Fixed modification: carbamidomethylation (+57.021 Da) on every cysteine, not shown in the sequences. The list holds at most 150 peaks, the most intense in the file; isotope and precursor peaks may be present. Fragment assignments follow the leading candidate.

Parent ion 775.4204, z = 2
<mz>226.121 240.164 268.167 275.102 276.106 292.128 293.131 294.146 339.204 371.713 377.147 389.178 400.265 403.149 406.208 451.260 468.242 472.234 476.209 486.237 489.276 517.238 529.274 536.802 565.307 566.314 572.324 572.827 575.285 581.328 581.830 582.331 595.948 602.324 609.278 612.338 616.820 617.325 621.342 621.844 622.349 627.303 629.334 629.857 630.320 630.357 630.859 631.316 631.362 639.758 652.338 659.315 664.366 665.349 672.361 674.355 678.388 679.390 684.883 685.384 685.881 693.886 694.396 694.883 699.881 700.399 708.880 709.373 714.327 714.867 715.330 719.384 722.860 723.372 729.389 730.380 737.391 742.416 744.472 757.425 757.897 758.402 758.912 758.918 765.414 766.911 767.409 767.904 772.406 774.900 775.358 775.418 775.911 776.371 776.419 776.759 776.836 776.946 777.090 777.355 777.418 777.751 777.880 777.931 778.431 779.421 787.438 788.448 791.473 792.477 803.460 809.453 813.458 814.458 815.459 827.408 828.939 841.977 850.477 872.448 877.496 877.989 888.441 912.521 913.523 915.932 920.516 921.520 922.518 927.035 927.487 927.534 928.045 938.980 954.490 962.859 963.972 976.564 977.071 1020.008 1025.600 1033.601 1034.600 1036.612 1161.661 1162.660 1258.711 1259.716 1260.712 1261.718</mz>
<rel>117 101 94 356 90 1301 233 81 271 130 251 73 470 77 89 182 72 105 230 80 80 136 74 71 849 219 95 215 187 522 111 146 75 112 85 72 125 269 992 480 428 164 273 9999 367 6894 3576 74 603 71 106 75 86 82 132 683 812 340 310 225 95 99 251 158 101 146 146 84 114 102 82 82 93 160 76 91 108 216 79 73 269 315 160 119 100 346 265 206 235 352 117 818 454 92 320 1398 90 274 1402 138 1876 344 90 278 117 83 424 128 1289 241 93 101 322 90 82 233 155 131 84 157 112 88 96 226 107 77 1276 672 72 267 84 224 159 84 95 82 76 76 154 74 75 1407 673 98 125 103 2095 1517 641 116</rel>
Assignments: y3 +YLR = 451.260 | y4 +N = 565.307 | y5 +L = 678.388 | y6 +L = 791.473 | y7 +E = 920.516 | y8 +L = 1033.601 | y9 +Q = 1161.661 | y9^2+ = 581.328 | y10 +P = 1258.711 | y10^2+ = 629.857 | y11^2+ +Q = 693.886 | b2 +YQ = 292.128 | b3 +P = 389.178 | b4 +Q = 517.238 | b5 +L = 630.320 | b7 +EL = 872.448 | y9-H2O^2+ = 572.324 | y10-NH3^2+ = 621.342 | y11-H2O^2+ = 684.883 | b2-NH3 = 275.102 | a5 = 602.324 | parent-NH3^2+ = 766.911 | parent^2+ = 775.418 | PQL internal = 339.204 | PQLE internal = 468.242 | b2-NH3 isotope = 276.106 | b2 isotope = 293.131 | y4 isotope = 566.314 | y9^2+ isotope = 581.830 | y9^2+ 2nd isotope = 582.331 | y10-NH3^2+ isotope = 621.844 | y10-NH3^2+ 2nd isotope = 622.349 | y10^2+ isotope = 630.357 | y10^2+ 2nd isotope = 630.859 | y10^2+ 3rd isotope = 631.362 | y5 isotope = 679.390 | y11-H2O^2+ isotope = 685.384 | y11-H2O^2+ 2nd isotope = 685.881 | parent-NH3^2+ isotope = 767.409 | parent-NH3^2+ 2nd isotope = 767.904 | y6 isotope = 792.477 | y7 isotope = 921.520 | y7 2nd isotope = 922.518 | y8 isotope = 1034.600 | y9 isotope = 1162.660 | y10 isotope = 1259.716 | y10 2nd isotope = 1260.712 | y10 3rd isotope = 1261.718
Peptide matches:
1. YQPQLELLNYLR [very strong]
Chemical formula: C72H112N18O20 | Calculated monoisotopic mass: 1548.8300 Da | Mass error: -2.4 ppm | Intensity explained: 68% | Measured neutral mass: 1548.826 Da | Stretches of unproven order: Y10-R12

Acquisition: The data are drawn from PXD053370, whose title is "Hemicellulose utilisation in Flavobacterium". Organism of origin: Flavobacterium sp. F52. Digestion enzyme: trypsin. Instrument used: Orbitrap Fusion.